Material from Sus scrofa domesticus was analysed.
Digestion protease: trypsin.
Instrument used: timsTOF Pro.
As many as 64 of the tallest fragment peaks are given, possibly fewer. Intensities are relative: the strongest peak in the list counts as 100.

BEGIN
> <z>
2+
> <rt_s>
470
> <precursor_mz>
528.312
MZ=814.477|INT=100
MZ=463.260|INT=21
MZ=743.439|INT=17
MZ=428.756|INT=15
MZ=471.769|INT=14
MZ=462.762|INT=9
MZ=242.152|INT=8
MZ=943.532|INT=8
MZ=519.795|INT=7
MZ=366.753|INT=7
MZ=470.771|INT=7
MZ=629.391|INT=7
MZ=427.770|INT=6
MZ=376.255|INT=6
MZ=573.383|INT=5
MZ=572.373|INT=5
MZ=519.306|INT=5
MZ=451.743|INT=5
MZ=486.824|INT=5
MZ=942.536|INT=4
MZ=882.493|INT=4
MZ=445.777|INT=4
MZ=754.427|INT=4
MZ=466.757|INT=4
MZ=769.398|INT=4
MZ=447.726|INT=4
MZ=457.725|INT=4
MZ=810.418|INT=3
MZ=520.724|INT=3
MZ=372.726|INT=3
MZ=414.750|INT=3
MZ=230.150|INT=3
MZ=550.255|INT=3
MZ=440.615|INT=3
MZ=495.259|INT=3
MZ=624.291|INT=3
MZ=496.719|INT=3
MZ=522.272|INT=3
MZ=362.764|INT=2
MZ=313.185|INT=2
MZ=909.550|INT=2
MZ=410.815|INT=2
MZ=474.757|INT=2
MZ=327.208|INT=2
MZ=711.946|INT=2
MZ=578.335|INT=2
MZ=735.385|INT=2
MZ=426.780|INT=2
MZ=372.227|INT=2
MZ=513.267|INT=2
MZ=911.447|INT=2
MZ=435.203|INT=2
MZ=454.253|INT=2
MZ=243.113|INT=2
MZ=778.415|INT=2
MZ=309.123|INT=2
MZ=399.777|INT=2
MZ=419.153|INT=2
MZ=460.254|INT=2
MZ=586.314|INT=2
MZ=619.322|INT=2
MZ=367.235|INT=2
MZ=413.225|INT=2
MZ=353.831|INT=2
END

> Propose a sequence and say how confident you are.
LQANGPVTKK (confidence 99%)

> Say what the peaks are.
814.48 [y8], 463.26 [y9-17^2], 743.44 [y7], 471.77 [y9^2], 462.76 [y9-18^2], 242.15 [b2], 519.80 [precursor-17^2], 629.39 [y6], 376.26 [y3], 572.37 [y5], 519.31 [precursor-18^2], 942.54 [y9], 230.15 [internal TK], 313.19 [b3], 372.23 [y7^2]

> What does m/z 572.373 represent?
m/z 572.373: y5, the last 5 residues (PVTKK), charge 1+.

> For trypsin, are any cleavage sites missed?
The missed-cleavage count is 1, with no cut after K9.

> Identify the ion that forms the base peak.
For m/z 814.477, the assignment is y8: the last 8 residues (ANGPVTKK), charge 1+.